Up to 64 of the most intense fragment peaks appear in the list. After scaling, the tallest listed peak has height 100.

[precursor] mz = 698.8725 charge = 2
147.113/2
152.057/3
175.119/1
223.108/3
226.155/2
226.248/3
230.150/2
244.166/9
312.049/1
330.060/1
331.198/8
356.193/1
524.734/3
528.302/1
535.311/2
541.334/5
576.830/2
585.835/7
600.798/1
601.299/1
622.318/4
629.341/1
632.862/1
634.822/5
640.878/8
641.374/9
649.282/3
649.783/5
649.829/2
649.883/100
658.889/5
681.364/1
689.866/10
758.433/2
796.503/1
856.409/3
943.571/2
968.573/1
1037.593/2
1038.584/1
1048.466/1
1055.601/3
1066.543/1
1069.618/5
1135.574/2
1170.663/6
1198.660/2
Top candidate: KTGS[+79.9663]FVRPISPK 99%
Modifications: phosphorylation on S4; Calculated mass: 1395.7276 Da; Bonds covered: 8 of 11; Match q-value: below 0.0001; From protein: AMP deaminase (AMPD, O80452); Observed mass: 1395.730 Da
Peak labels:
  147.113 y1
  226.155 y2-H2O
  230.150 b2
  244.166 y2
  331.198 y3
  356.193 b4-H3PO4
  528.302 b10-H3PO4^2+
  535.311 y10-H3PO4^2+
  541.334 y5
  576.830 b11-H3PO4^2+
  585.835 y11-H3PO4^2+
  634.822 y11^2+
  649.883 precursor-H3PO4^2+
  689.866 precursor-H2O^2+
  758.433 b7-H3PO4
  796.503 y7
  856.409 b7
  943.571 y8
  968.573 b9-H3PO4
  1055.601 b10-H3PO4
  1066.543 b9
  1069.618 y10-H3PO4
  1135.574 b10-H2O
  1170.663 y11-H3PO4

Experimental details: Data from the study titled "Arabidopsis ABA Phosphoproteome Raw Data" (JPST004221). The sample derives from Arabidopsis thaliana. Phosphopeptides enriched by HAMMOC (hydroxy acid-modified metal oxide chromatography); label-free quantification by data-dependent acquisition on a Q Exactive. Sample details: strain: Col-0; genotype: wild type; material: shoot; treatment: abscisic acid (ABA); dose: 50 µM; time: 90 min; extract: phosphopeptide enrichment (HAMMOC). The proteins underwent trypsin digestion. Fragment spectra were generated by HCD and measured on Q Exactive.